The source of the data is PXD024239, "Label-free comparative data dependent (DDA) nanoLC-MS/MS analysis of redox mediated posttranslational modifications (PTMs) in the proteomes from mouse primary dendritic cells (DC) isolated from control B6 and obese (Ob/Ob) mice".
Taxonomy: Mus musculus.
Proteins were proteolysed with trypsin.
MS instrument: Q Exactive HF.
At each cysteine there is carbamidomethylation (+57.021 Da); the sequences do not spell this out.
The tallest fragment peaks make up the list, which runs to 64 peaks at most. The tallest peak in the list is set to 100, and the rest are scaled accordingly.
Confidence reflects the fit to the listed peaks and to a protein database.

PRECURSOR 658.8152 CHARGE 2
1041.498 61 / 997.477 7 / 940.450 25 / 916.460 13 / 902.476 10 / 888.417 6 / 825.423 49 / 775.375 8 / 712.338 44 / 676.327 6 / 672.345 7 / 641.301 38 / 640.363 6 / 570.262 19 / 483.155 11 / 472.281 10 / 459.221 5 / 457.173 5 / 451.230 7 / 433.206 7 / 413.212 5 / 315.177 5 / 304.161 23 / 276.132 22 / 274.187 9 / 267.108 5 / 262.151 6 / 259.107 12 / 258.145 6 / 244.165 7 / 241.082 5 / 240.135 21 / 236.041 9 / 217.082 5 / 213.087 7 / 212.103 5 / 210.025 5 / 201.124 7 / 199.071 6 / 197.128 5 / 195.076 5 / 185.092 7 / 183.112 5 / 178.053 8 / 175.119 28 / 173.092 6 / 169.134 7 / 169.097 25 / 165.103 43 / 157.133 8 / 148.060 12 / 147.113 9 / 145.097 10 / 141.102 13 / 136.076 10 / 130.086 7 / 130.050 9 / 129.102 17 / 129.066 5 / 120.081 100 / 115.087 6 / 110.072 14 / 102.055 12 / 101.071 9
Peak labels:
ion	m/z
y1	175.119
y2	304.161
y3	433.206
y4	570.262
y5	641.301
y6	712.338
y7	825.423
y7^2	413.212
y8	940.450
y9	1041.498
b2	276.132
b6	676.327
b2-NH3	259.107
int(TD-H2O)	199.071
int(TD)	217.082
int(HE)	267.108
imm Q	101.071
imm E	102.055
imm H	110.072
imm F	120.081
Best hit: FQTDLAAHEER
Chance of being right: 0.99
Modifications: none
Formula: C56H85N17O20
Matched intensity: 55%
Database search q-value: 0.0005
Protein match: Spectrin alpha chain, non-erythrocytic 1 (Sptan1, P16546)
Protein positions: 194-204
Species: Mus musculus
Measured neutral mass: 1315.616 Da
Residues whose order the peaks leave open: F1-Q2